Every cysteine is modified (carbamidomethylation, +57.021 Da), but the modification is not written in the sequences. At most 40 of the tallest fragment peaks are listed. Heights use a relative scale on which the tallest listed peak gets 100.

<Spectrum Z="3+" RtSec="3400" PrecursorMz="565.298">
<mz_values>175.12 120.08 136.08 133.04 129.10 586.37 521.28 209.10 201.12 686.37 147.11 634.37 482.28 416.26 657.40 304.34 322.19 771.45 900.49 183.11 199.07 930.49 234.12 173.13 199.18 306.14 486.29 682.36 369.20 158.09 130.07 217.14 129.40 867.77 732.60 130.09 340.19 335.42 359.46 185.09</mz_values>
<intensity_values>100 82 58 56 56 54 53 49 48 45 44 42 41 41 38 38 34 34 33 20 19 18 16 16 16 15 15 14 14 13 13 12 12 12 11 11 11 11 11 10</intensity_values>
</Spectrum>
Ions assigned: immonium C(cam) 133.04, y1-NH3 158.09, y1 175.12, b2 209.10, b3 322.19, y3 416.26, b5 521.28, y5 586.37, b6 634.37, y6 657.40, y7 771.45, y8 900.49
Putative peptide: AHIAQLCENAGLLQR
Reliability: secure
Modifications: only the fixed ones; Molecular formula: C71H120N24O22S; Theoretical neutral mass: 1692.8730 Da; Stretches of unproven order: A1-H2, A4-Q5, G11-L12, L13-Q14

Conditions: Digestion protease: trypsin. Instrument used: Q Exactive.